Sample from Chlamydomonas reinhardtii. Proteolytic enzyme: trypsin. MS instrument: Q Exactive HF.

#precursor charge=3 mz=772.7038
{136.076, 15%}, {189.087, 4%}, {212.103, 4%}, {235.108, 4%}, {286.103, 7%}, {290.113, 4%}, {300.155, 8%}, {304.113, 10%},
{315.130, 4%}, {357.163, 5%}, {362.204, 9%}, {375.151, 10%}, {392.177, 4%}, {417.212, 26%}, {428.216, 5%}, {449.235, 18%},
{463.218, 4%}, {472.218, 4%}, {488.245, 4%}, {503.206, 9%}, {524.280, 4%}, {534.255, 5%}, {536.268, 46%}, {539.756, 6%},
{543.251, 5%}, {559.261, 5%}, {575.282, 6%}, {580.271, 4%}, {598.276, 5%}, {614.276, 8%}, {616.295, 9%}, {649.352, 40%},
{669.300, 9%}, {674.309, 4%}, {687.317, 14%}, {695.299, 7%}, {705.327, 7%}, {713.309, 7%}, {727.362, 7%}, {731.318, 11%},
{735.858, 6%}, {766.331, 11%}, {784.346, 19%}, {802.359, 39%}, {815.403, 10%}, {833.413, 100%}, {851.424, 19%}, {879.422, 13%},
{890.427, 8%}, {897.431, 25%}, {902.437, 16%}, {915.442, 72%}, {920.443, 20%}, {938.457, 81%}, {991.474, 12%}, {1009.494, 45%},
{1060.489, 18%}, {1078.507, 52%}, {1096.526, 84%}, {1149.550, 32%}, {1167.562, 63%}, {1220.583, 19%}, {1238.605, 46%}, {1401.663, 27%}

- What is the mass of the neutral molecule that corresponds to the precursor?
  Subtract 1.00728 from the m/z and multiply the result by 3: 2315.090 Da.

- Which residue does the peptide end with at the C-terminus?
  Lysine, K.

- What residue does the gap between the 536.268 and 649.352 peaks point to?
  The spacing of 113.084 matches leucine or isoleucine (L/I), whose residue mass is 113.084.

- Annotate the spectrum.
  y7-H2O (833.41); y10 (1096.53); y8 (938.46); b9 (915.44); y11 (1167.56); b10 (1078.51); y5 (536.27); y12 (1238.61); y9 (1009.49); y6 (649.35); b8 (802.36); b11 (1149.55); y13 (1401.66); y7-H2O++ (417.21); b9-H2O (897.43); y8-H2O (920.44); b12 (1220.58); b8-H2O (784.35); y7 (851.42); b10-H2O (1060.49); y4 (449.24); immonium Y (136.08); b7 (731.32); b3 (304.11); b4 (375.15); y3 (362.20); b6 (616.30); b5 (503.21); LDA internal (300.16); b3-H2O (286.10); b7-H2O (713.31); y11-H2O++ (575.28); y10-H2O++ (539.76); DAQL internal (428.22); DALY internal (463.22); DAQ internal (315.13); b2 (189.09); SW(+15.99) internal (290.11); YA internal (235.11)

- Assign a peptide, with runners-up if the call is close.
  STDAQLDALYAASASW(+15.99)LSSSQK
Reliability: strong
Not ruled out: nothing close

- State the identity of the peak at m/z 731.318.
  m/z 731.318 is due to b7, that is, the first 7 residues (STDAQLD), charge 1+.